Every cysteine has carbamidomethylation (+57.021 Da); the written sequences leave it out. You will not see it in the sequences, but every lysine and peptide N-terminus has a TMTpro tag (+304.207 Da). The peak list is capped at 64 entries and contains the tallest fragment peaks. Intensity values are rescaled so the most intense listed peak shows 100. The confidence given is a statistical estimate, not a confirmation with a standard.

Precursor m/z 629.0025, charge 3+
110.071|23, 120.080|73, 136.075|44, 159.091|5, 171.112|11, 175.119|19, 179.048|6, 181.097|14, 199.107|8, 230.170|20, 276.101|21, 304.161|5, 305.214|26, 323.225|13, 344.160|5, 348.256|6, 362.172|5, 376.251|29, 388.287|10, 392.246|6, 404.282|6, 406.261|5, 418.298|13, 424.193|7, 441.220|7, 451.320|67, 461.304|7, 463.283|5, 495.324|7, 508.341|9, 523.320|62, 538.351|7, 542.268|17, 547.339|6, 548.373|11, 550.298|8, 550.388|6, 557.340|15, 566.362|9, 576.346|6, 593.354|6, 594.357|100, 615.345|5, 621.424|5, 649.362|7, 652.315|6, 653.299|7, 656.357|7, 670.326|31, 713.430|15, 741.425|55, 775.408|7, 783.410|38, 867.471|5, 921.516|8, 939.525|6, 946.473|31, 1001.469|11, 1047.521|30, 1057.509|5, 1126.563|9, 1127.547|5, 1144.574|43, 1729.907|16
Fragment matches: H immonium (110.071) | F immonium (120.080) | Y immonium (136.075) | int(PT-CO) (171.112) | y1 (175.119) | int(PT-H2O) (181.097) | int(PT) (199.107) | y2 (304.161) | cleaved tag (305.214) | int(PTY-H2O) (344.160) | a1 (348.256) | int(PTY) (362.172) | b1 (376.251) | y3-NH3 (424.193) | y3 (441.220) | a2 (495.324) | b2 (523.320) | y4 (542.268) | a3 (566.362) | b3-H2O (576.346) | b3 (594.357) | y5-H2O (652.315) | y5-NH3 (653.299) | y5 (670.326) | a4 (713.430) | b4 (741.425) | y6 (783.410) | b6-H2O (921.516) | b6 (939.525) | y7 (946.473) | y8 (1047.521) | y9-H2O (1126.563) | y9-NH3 (1127.547) | y9 (1144.574)
Sequence: AFAFPTYLQTHER
Conf.: confident, 99%
Modified residues: only the fixed ones; Molecular formula: C82[13C]7H130N20[15N]2O23; Calculated monoisotopic mass: 1883.9855 Da; Bonds covered: 12 of 12; Source protein: MKIAA3006 protein (Zfp871, Q80T67); Species: Mus musculus; Neutral mass: 1883.986 Da; Residues whose order the peaks leave open: none

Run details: The specimen is from Mus musculus. Sample details: material: chondrocytes; extract: total protein (unenriched); fraction: 04. Digest: trypsin. Instrument for these spectra: Orbitrap Fusion Lumos.